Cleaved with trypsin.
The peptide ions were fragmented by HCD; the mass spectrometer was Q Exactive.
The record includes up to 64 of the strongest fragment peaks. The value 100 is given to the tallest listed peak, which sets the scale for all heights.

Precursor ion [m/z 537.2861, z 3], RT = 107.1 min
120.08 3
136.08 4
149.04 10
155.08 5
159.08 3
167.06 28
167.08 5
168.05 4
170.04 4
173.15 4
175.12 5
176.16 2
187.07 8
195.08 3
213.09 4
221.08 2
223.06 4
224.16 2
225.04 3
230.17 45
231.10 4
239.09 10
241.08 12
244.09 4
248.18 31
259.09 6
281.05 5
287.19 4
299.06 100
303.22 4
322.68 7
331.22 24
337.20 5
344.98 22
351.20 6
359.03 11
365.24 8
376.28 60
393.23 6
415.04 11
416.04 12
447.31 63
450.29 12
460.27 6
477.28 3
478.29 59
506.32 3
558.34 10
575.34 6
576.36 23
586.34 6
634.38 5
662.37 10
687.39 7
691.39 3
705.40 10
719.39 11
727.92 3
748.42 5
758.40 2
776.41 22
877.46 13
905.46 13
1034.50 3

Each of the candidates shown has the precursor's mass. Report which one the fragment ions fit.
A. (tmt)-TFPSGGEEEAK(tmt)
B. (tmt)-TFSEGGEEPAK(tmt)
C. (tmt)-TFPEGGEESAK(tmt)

Candidate A.

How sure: almost certain
Marked peaks:
120.08 imm F
159.08 internal-GE-CO
187.07 internal-GE
224.16 y2^2+
230.17 whole tag
231.10 internal-EE-CO
241.08 internal-EE-H2O
244.09 internal-GGE
259.09 internal-EE
303.22 a1
331.22 b1
376.28 y1
447.31 y2
450.29 a2
460.27 b2-H2O
478.29 b2
558.34 y3-H2O
575.34 b3
576.36 y3
634.38 a4
662.37 b4
687.39 y4-H2O
691.39 a5
705.40 y4
719.39 b5
748.42 a6
758.40 b6-H2O
776.41 b6
877.46 a7
905.46 b7
1034.50 b8